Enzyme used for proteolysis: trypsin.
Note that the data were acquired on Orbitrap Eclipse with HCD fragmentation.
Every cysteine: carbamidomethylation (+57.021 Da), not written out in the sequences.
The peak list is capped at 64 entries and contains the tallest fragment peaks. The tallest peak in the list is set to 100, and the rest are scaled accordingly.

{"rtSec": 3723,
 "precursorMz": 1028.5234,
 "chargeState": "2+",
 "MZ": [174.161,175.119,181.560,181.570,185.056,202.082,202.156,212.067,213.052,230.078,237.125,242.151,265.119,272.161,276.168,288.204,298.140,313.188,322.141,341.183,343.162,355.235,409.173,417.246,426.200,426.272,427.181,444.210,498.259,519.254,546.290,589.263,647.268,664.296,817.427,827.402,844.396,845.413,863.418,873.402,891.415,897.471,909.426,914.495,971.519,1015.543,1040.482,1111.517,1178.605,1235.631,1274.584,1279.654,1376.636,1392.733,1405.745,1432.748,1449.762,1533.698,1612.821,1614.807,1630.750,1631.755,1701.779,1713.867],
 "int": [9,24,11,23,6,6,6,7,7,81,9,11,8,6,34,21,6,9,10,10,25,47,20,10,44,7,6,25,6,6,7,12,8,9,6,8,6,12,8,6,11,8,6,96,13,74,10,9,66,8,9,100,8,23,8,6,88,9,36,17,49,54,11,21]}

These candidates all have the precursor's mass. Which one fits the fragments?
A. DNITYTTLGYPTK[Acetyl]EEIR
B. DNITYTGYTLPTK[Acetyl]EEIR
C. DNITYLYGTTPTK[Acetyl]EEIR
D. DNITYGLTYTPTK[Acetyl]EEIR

Answer: D

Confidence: high, 99%
Fragment ions: 175.119 = y1, 202.082 = a2, 212.067 = b2-H2O, 213.052 = b2-NH3, 230.078 = b2, 237.125 = int TY-CO, 265.119 = int TY, 272.161 = int TK[Acetyl], 288.204 = y2, 322.141 = int TYG, 343.162 = b3, 417.246 = y3, 426.200 = b4-H2O, 427.181 = b4-NH3, 444.210 = b4, 498.259 = int PTK[Acetyl]E, 546.290 = y4, 589.263 = b5-H2O, 647.268 = b6-NH3, 664.296 = b6, 897.471 = y7-NH3, 914.495 = y7, 1015.543 = y8, 1178.605 = y9, 1279.654 = y10, 1392.733 = y11, 1449.762 = y12, 1612.821 = y13, 1713.867 = y14